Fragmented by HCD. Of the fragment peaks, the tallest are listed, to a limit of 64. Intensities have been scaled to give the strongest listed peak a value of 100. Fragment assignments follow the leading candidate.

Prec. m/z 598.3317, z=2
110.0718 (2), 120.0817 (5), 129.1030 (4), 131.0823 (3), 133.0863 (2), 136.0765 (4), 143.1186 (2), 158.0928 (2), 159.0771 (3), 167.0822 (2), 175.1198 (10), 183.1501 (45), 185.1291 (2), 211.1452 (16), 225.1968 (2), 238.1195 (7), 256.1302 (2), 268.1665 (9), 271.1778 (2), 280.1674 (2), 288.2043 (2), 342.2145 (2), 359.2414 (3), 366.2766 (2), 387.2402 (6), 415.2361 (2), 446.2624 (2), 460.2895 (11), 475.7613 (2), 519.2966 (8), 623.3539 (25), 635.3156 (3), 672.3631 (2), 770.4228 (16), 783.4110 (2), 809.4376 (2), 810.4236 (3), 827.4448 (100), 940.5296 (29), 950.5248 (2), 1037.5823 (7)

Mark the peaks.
{"120.0817": "immonium F", "131.0823": "a2", "136.0765": "immonium Y", "158.0928": "y1-17", "159.0771": "b2", "175.1198": "y1", "183.1501": "internal PL-28", "185.1291": "internal AL", "211.1452": "internal PL", "238.1195": "b3-18", "256.1302": "b3", "268.1665": "internal PLG", "271.1778": "y2-17", "288.2043": "y2", "342.2145": "y3-17", "359.2414": "y3", "415.2361": "internal PLGF", "460.2895": "y4", "519.2966": "y9^2", "623.3539": "y5", "770.4228": "y6", "809.4376": "y7-18", "810.4236": "y7-17", "827.4448": "y7", "940.5296": "y8", "1037.5823": "y9"}

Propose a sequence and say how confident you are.
ASPLGFYTALR
Estimated confidence: high
Competing matches: none

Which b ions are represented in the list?
b2 and b3.

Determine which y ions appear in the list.
y1, y2, y3, y4, y5, y6, y7, y8 and y9.

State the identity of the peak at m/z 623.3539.
The peak at m/z 623.3539 comes from y5, that is, the last 5 residues (YTALR), charge 1+.

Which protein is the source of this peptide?
Transforming growth factor beta activator LRRC32 (LRRC32, Q14392), residues 66 to 76.